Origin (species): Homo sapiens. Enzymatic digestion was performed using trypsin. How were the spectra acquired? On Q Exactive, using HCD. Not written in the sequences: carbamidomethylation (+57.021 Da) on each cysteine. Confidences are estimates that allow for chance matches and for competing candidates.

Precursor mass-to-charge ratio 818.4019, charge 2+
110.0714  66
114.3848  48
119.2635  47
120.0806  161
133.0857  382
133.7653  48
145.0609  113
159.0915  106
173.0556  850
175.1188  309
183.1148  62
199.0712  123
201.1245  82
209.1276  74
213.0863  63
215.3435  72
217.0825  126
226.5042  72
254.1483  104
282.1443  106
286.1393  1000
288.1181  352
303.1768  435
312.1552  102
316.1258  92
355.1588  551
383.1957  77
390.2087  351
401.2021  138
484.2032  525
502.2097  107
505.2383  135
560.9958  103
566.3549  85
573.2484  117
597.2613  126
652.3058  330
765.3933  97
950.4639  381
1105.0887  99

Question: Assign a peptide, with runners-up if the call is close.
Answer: (carb)-ELSEALGQIFDSQR - good, 90%

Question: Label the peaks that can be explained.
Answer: 175.12 -> y1, 303.18 -> y2, 390.21 -> y3, 505.24 -> y4, 652.31 -> y5, 765.39 -> y6, 950.46 -> y8, 173.06 -> b1, 286.14 -> b2, 502.21 -> b4, 573.25 -> b5, 355.16 -> b3-H2O, 484.20 -> b4-H2O, 145.06 -> a1, 199.07 -> int. SE-H2O, 201.12 -> int. LS, 217.08 -> int. SE, 288.12 -> int. SEA, 401.20 -> int. LSEA, 120.08 -> F immonium

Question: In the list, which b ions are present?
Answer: b1, b2, b4 and b5.

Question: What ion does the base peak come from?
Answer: At m/z 286.1393: b2, corresponding to the first 2 residues (EL), charge 1+.